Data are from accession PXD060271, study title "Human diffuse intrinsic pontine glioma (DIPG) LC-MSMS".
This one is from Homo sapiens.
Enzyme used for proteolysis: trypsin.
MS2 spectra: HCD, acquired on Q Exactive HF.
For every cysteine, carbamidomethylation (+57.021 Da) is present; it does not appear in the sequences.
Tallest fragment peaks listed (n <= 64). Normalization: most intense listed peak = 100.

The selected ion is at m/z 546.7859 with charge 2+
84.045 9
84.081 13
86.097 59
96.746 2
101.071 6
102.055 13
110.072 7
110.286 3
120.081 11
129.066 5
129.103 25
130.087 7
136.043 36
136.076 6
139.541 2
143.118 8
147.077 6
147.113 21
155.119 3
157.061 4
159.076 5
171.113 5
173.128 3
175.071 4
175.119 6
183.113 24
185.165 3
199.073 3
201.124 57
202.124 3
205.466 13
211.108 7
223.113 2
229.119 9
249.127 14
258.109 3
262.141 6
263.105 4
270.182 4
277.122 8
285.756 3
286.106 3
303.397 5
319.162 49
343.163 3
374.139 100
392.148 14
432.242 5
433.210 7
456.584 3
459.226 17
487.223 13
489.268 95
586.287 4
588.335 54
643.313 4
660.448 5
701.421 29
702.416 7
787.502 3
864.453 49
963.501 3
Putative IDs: {"EVM(diox)LVGIGDK": "probable"}
Modifications: dioxidation on M3; Calculated monoisotopic mass: 1091.5533 Da; Mass error: +3.6 ppm; Intensity explained: 77%; Cleavages seen: 8 of 9; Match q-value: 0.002; Source protein: ATP synthase F(1) complex subunit gamma, mitochondrial (ATP5F1C, P36542); Organism: Homo sapiens; Residues whose order the peaks leave open: E1-V2
Fragment matches: 374.139 = b3-H2O, 489.268 = y5, 86.097 = immonium L/I, 201.124 = a2, 588.335 = y6, 864.453 = y8, 319.162 = y3, 701.421 = y7, 129.103 = y1-H2O, 147.113 = y1, 249.127 = internal M(diox)L-CO, 392.148 = b3, 102.055 = a1, 487.223 = b4-H2O, 84.081 = immonium K-NH3, 84.045 = immonium E-H2O, 229.119 = b2, 143.118 = internal GI-CO, 277.122 = internal M(diox)L, 211.108 = b2-H2O, 433.210 = internal M(diox)LVG, 130.087 = y1-NH3, 262.141 = y2, 432.242 = y4, 171.113 = internal GI, 263.105 = internal VM(diox), 586.287 = b5-H2O, 270.182 = internal LVG, 643.313 = b6-H2O, 343.163 = internal GIGD